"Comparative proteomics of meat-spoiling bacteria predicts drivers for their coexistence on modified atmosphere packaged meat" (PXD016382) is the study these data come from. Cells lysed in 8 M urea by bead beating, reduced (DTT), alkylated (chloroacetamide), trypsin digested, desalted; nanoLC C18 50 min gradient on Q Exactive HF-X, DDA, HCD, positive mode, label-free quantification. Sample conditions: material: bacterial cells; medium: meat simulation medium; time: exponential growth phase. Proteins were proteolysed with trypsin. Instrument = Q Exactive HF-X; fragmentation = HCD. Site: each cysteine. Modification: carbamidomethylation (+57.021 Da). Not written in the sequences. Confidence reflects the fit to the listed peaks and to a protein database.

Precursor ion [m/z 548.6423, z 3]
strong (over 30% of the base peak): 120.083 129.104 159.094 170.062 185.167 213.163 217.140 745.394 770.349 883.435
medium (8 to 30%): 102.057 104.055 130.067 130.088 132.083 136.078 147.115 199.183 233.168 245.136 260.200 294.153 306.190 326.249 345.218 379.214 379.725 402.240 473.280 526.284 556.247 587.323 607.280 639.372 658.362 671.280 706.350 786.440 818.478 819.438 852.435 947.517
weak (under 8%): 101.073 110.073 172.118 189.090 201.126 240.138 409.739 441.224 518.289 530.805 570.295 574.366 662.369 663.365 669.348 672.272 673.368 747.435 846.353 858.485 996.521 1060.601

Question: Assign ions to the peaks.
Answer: immonium F 120.083, y1-H2O 129.104, y8 745.394, y1 147.115, y6 587.323, y4 402.240, b6 786.440, y7 658.362, b5 639.372, y1-NH3 130.088, b4 526.284, y5 473.280, y3 345.218, b3 379.214, y9 858.485, immonium H 110.073, y6-NH3 570.295, immonium Q 101.073

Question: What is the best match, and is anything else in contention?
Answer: LQHFIFLSANAGPTK
Confidence in the match: 99%
Probably mixed in: VLIVDDFM[Oxidation]K [z=2] - b2 213.163, y2 294.153, b3 326.249, y3 441.224, y4 556.247, y5 671.280, y6 770.349, y7 883.435, y8 996.521